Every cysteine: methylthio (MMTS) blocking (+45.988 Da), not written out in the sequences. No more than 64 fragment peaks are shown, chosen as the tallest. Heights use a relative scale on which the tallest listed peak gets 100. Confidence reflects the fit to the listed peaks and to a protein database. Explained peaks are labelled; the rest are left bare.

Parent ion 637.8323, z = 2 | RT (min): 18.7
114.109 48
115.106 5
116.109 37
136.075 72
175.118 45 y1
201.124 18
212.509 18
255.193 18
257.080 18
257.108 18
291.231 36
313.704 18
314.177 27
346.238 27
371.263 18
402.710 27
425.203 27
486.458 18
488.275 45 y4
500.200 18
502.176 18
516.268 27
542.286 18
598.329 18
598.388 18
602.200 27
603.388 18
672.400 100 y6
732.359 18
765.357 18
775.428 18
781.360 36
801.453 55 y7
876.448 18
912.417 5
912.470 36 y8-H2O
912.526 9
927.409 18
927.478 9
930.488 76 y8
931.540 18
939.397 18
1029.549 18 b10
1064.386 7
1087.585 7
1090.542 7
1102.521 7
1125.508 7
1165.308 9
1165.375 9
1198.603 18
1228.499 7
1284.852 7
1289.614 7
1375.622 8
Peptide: ASSVEEALEIAR [high, 99%]
PTMs: none | Chemical formula: C53H91N15O21 | Precursor error: -1.1 ppm | Share of listed intensity explained: 29% | Backbone bonds with an ion: 6 of 11 | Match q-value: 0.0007 | Source protein: monodehydroascorbate reductase (NADH) (COLO4_08367, A0A1R3KGC0) | Species: Corchorus olitorius

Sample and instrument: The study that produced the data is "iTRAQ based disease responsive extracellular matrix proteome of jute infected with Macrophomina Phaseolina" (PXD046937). Sample origin: Corchorus olitorius. Sample details: run type: fraction series; material: seedling extracellular matrix; extract: CaCl2-extracted cell wall proteins; itraq mix: uninfected control (114), Macrophomina phaseolina infected 24 h (115), 48 h (116), 96 h (117); fraction: SCX fraction 8. Digestion: trypsin. The mass spectrometer used for acquisition was TripleTOF 6600.